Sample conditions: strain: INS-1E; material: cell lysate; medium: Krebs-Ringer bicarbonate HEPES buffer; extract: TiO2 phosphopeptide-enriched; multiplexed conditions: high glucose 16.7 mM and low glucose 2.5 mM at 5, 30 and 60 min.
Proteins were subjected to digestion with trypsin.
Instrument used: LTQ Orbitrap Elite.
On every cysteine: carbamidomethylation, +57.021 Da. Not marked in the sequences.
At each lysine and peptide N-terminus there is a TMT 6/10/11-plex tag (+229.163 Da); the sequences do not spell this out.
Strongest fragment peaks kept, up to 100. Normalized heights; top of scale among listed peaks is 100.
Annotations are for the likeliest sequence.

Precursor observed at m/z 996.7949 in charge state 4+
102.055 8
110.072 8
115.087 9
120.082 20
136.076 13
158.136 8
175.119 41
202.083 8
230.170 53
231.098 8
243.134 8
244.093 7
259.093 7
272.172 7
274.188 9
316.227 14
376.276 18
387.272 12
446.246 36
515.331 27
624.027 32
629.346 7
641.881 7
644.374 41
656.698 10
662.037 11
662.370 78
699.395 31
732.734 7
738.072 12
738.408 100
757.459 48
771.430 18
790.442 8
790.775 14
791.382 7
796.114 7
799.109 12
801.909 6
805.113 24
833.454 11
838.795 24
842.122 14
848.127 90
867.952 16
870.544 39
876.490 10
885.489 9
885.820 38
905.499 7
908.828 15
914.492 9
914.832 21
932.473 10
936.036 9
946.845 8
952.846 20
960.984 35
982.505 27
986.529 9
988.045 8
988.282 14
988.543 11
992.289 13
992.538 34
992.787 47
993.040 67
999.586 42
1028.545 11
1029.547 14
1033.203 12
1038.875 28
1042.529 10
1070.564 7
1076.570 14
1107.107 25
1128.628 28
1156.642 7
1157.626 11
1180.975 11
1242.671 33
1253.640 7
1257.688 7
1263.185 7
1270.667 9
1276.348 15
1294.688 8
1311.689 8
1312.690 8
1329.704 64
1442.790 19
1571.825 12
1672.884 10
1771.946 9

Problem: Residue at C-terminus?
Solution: It is arginine (R).

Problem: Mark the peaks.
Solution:
ion	m/z
y1 +R	175.119
y2 +V	274.188
y3 +L	387.272
y4 +Q	515.331
y5 +E	644.374
y6 +L	757.459
y7 +L	870.544
y8 +E	999.586
y9 +E	1128.628
y10 +N	1242.671
y11 +S	1329.704
y12 +L	1442.790
y13 +E	1571.825
y14 +T	1672.884
y15 +V	1771.946
b2 +TD	446.246
b7^2	641.881
b8^2 +D	699.395
b10^3 +KD	624.027
b11^3 +D	662.370
b13^2 +LD	1107.107
b13^3	738.408
b14^2 +V	1156.642
b14^3	771.430
b15^3 +T	805.113
b16^3 +E	848.127
b17^3 +L	885.820
b18^3 +S	914.832
b19^3 +N	952.846
b21^3 +EE	1038.875
b22^3 +L	1076.570
y11-H2O	1311.689
p-H2O^4	992.289
p-NH3^4	992.538
internal SN	202.083
internal TE	231.098
internal EL	243.134
internal NE	244.093
internal EE	259.093
immonium E	102.055
intact tag	230.170
p-NH3^4 iso1	992.787
p-NH3^4 iso2	993.040
y11-H2O iso1	1312.690

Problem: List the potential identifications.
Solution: TDKPRPEDKDDLDVTELSNEELLEQLVR, 99%